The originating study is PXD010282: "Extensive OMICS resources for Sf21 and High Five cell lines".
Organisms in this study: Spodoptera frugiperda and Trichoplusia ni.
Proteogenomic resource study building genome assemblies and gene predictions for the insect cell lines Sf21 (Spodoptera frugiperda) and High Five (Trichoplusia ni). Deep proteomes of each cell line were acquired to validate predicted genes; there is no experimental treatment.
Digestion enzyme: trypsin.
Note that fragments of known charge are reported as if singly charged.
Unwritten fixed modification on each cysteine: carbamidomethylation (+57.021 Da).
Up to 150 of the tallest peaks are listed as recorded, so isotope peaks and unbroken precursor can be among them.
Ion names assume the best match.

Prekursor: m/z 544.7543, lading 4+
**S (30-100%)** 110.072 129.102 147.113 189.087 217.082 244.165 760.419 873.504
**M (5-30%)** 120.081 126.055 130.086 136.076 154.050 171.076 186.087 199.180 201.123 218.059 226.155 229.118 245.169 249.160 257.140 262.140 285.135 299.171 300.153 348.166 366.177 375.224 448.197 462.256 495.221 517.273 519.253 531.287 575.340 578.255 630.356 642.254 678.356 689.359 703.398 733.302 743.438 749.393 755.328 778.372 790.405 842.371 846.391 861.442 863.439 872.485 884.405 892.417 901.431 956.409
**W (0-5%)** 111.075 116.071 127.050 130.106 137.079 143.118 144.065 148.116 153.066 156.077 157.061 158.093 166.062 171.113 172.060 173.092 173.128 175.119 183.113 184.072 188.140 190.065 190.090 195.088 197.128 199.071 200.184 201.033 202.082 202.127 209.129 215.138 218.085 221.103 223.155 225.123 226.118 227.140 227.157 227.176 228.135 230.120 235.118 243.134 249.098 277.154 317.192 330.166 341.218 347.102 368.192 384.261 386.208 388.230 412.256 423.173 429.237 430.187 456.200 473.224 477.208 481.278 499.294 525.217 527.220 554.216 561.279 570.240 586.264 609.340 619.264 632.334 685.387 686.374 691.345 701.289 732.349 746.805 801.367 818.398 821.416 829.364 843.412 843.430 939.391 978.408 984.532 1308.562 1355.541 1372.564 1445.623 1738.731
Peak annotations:
* 147.113 = y1
* 244.165 = y2
* 609.340 = y5
* 277.154 = b2
* 561.279 = b4
* 732.349 = b6
* 846.391 = b7
* 129.102 = y1-H2O
* 130.086 = y1-NH3
* 226.155 = y2-H2O
* 227.140 = y2-NH3
* 821.416 = y7-CH4SO
* 829.364 = b7-NH3
* 249.160 = a2
* 818.398 = a7
* 366.177 = int HID
* 423.173 = int HGNN
* 448.197 = int YFH
* 456.200 = int FHGN
* 495.221 = int EHID
* 110.072 = imm(H)
* 120.081 = imm(F)
* 136.076 = imm(Y)
* 111.075 = imm(H) isotope
* 130.106 = y1-H2O isotope
* 137.079 = imm(Y) isotope
* 148.116 = y1 isotope
* 227.157 = y2-H2O isotope
* 245.169 = y2 isotope
Best match: IYFHGNNMNSLM[+15.9949]EHIDPK - 50% or IYFHGNNM[+15.9949]NSLMEHIDPK - 10%
These differ only in where the modification sits.